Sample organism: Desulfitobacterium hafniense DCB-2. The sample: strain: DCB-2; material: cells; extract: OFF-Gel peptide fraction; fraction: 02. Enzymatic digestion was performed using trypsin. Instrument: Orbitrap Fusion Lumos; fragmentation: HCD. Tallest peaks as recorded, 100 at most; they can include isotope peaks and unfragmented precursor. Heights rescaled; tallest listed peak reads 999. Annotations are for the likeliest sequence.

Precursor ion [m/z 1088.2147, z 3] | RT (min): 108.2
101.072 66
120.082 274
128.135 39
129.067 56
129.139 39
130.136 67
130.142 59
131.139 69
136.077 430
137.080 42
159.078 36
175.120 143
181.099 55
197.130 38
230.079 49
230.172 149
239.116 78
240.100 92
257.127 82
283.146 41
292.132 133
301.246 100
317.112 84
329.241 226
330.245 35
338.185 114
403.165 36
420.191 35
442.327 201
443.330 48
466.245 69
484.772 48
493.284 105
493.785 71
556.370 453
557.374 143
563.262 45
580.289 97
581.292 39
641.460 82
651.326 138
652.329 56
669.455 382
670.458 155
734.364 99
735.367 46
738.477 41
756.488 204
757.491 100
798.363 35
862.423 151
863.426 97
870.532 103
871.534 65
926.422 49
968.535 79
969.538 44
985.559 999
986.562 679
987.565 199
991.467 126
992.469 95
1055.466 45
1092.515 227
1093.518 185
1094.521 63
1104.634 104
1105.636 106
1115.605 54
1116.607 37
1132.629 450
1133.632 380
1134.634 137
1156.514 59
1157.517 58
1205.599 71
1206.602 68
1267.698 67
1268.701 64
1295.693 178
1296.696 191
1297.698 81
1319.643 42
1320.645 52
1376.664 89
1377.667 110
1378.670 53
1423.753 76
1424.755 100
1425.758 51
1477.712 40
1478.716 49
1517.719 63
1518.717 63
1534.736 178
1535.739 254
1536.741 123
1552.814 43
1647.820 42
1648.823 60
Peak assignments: 101.072 -> Q immonium, 120.082 -> F immonium, 128.135 -> tag reporter, 129.139 -> tag reporter, 130.136 -> tag reporter, 130.142 -> tag reporter, 131.139 -> tag reporter, 136.077 -> Y immonium, 137.080 -> Y immonium M+1, 159.078 -> internal-GT, 175.120 -> y1, 230.079 -> internal-ND, 230.172 -> cleaved tag, 257.127 -> internal-QQ, 292.132 -> internal-YQ, 301.246 -> a1, 317.112 -> internal-SND, 329.241 -> b1, 330.245 -> b1 M+1, 338.185 -> y2, 420.191 -> internal-YQQ, 442.327 -> b2, 443.330 -> b2 M+1, 466.245 -> y3, 556.370 -> b3, 557.374 -> b3 M+1, 563.262 -> y4-NH3, 580.289 -> y4, 581.292 -> y4 M+1, 641.460 -> a4, 651.326 -> y5, 652.329 -> y5 M+1, 669.455 -> b4, 670.458 -> b4 M+1, 734.364 -> y6-CH4SO, 735.367 -> y6-CH4SO M+1, 738.477 -> b5-H2O, 756.488 -> b5, 757.491 -> b5 M+1, 798.363 -> y6, 862.423 -> y7-CH4SO, 863.426 -> y7-CH4SO M+1, 870.532 -> b6, 871.534 -> b6 M+1, 926.422 -> y7, 968.535 -> b7-NH3, 969.538 -> b7-NH3 M+1, 985.559 -> b7, 986.562 -> b7 M+1, 987.565 -> b7 M+2, 991.467 -> y8-CH4SO, 992.469 -> y8-CH4SO M+1, 1055.466 -> y8, 1092.515 -> y9-CH4SO, 1093.518 -> y9-CH4SO M+1, 1094.521 -> y9-CH4SO M+2, 1104.634 -> a8, 1105.636 -> a8 M+1, 1115.605 -> b8-NH3, 1116.607 -> b8-NH3 M+1, 1132.629 -> b8, 1133.632 -> b8 M+1, 1134.634 -> b8 M+2, 1156.514 -> y9, 1157.517 -> y9 M+1, 1205.599 -> y10-CH4SO, 1206.602 -> y10-CH4SO M+1, 1267.698 -> a9, 1268.701 -> a9 M+1, 1295.693 -> b9, 1296.696 -> b9 M+1, 1297.698 -> b9 M+2, 1319.643 -> y11-CH4SO, 1320.645 -> y11-CH4SO M+1, 1376.664 -> y12-CH4SO, 1377.667 -> y12-CH4SO M+1, 1378.670 -> y12-CH4SO M+2, 1423.753 -> b10, 1424.755 -> b10 M+1, 1425.758 -> b10 M+2, 1477.712 -> y13-CH4SO, 1478.716 -> y13-CH4SO M+1, 1534.736 -> y14-CH4SO, 1535.739 -> y14-CH4SO M+1, 1536.741 -> y14-CH4SO M+2, 1647.820 -> y15-CH4SO, 1648.823 -> y15-CH4SO M+1
Candidate: [+229.1629]-VLNLSNDFYQQIGTGNLTEQM[+15.9949]ANQYR
P(correct): 99%
Elemental formula: C138[13C]4H221N38[15N]O47S
Explained intensity: 93%
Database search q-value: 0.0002
Protein: Methyl-accepting chemotaxis sensory transducer (Dhaf_0686, B8FVW4)
Location: 73-98
Protein's organism: Desulfitobacterium hafniense
Stretches of unproven order: Q11-L17